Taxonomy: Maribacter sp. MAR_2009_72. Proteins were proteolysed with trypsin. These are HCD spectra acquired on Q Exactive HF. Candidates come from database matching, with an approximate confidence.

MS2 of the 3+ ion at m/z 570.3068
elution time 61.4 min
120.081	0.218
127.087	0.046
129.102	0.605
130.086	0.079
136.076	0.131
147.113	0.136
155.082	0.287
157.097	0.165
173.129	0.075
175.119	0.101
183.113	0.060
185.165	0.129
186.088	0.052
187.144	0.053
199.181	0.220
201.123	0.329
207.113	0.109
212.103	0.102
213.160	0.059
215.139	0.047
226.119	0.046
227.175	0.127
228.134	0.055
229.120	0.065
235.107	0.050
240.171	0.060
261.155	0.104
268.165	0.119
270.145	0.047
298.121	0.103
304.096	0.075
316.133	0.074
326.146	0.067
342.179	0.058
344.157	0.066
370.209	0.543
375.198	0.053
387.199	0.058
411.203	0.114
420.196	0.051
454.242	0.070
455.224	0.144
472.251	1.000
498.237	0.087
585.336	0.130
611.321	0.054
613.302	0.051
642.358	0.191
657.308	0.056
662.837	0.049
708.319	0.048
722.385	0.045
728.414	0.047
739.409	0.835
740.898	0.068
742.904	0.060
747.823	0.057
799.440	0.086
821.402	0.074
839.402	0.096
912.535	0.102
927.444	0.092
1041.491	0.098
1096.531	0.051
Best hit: GVANPMSISIPGIPNNK
ID confidence: high, 99%
Precursor error: +0.5 ppm
Explained intensity: 67%
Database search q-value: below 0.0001
Residues whose order the peaks leave open: G1-V2, P5-S7, I8-I10
Assignments: y1 = 147.113; y2 = 261.155; y3 = 375.198; y4 = 472.251; y5 = 585.336; y6 = 642.358; y7 = 739.409; y7²⁺ = 370.209; b2 = 157.097; b3 = 228.134; b4 = 342.179; b7 = 657.308; y1-NH3 = 130.086; y4-H2O = 454.242; y4-NH3 = 455.224; y7-NH3 = 722.385; b9-H2O = 839.402; a2 = 129.102; int PG-CO = 127.087; int PG = 155.082; int SI-CO = 173.129; int SI-H2O = 183.113; int AN = 186.088; int SI = 201.123; int NP = 212.103; int IPG = 268.165; int PMS-H2O = 298.121; int PMS = 316.133; int PNN = 326.146